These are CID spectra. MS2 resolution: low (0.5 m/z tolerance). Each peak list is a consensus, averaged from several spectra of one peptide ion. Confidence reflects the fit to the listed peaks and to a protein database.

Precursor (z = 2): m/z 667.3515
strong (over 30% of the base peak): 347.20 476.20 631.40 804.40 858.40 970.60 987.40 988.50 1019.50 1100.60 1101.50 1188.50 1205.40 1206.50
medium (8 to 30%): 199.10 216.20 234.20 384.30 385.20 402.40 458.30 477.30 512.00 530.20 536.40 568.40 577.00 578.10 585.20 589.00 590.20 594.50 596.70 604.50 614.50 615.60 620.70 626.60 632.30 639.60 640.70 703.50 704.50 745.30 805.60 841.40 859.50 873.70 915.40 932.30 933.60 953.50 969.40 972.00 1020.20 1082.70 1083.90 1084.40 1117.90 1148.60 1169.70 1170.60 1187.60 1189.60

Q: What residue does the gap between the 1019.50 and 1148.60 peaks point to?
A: Here the gap is 129.10, a match for glutamate (E) with its residue mass of 129.04.

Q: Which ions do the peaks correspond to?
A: 234.20 = y2 +SK, 347.20 = y3 +I, 476.20 = y4 +E, 703.50 = y6 +NI, 804.40 = y7 +T, 1019.50 = y9 +SQ, 1148.60 = y10 +E, 1205.40 = y11 +G, 530.20 = b5, 631.40 = b6 +T, 745.30 = b7 +N, 858.40 = b8 +I, 987.40 = b9 +E, 1100.60 = b10 +I, 1187.60 = b11 +S, 915.40 = y8-NH3, 1188.50 = y11-NH3, 841.40 = b8-NH3, 969.40 = b9-H2O, 594.50 = b11++ or y11-H2O++, 477.30 = y4 isotope, 632.30 = b6 isotope, 805.60 = y7 isotope, 859.50 = b8 isotope, 988.50 = b9 isotope, 1101.50 = b10 isotope, 1189.60 = y11-NH3 isotope, 1206.50 = y11 isotope

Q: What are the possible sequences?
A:
  KGESQTNIEISK, probability 0.99